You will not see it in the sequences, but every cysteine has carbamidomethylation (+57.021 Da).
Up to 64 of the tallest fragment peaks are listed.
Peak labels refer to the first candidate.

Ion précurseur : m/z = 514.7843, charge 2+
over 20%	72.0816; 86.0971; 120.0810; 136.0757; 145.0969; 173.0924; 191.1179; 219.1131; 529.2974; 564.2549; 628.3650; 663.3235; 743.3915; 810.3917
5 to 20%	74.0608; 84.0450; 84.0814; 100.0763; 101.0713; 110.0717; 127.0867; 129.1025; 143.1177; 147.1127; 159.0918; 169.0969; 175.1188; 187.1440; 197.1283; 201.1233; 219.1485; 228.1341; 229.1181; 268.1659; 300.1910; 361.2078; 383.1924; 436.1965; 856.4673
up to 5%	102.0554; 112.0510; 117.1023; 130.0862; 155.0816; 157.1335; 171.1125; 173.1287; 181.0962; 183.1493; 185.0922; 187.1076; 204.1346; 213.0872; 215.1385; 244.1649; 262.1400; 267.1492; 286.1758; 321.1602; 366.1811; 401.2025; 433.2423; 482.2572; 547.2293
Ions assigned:
74.06	a1
84.05	E-H2O immonium
84.08	K-NH3 immonium
86.10	L/I immonium
101.07	Q immonium
102.06	E immonium
129.10	y1-H2O
130.09	y1-NH3
145.10	a2
147.11	y1
155.08	b2-H2O
173.09	b2
244.16	y2
268.17	b3-H2O
286.18	b3
743.39	y6
Match: TAIIEEQPK
Certainty: about even
Neutral mass: 1027.554 Da

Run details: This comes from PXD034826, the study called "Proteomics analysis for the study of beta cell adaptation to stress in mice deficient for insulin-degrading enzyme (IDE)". The sample comes from Mus musculus. The peptides come from proteins digested with trypsin. Data were collected on timsTOF. These are deconvoluted peaks, so an ion of higher charge, the precursor included, can appear at its 1+ m/z.